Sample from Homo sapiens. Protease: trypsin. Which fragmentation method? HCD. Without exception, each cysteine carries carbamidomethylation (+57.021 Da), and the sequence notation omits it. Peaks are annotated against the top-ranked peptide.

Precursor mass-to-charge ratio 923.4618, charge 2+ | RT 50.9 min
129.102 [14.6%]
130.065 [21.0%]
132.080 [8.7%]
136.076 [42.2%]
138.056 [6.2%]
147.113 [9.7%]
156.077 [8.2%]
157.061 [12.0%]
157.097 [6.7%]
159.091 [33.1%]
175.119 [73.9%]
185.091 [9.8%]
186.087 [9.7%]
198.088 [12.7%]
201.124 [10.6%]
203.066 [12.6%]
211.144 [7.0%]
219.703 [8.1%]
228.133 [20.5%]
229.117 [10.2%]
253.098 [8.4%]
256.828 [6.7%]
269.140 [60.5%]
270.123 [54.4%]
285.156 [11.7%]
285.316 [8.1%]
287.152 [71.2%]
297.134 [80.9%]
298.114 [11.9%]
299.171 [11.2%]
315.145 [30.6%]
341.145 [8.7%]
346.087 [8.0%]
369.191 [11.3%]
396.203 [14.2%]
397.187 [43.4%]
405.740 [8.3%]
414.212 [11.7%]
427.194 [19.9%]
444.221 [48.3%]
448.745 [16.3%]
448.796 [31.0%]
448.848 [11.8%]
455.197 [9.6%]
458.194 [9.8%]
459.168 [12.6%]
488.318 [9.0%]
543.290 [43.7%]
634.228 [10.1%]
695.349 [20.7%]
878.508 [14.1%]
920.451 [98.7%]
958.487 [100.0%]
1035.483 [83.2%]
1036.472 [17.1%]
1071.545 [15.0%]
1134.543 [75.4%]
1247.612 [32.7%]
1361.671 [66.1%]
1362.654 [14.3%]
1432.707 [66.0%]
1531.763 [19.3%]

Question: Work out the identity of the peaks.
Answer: 175.12 (y1), 444.22 (y4), 543.29 (y5), 920.45 (y8), 1035.48 (y9), 1134.54 (y10), 1247.61 (y11), 1361.67 (y12), 1432.71 (y13), 1531.76 (y14), 315.15 (b2), 414.21 (b3), 369.19 (y3-H2O), 427.19 (y4-NH3), 297.13 (b2-H2O), 298.11 (b2-NH3), 396.20 (b3-H2O), 397.19 (b3-NH3), 695.35 (b6-NH3), 287.15 (a2), 129.10 (VG-CO internal), 157.10 (VG internal), 186.09 (AN internal), 201.12 (EV-CO internal), 228.13 (NL internal), 229.12 (EV internal), 285.16 (VAN internal), 299.17 (ANL internal), 159.09 (imm W)

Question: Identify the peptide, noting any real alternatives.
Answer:
  QWVANLVDTFEVGPDR | 99%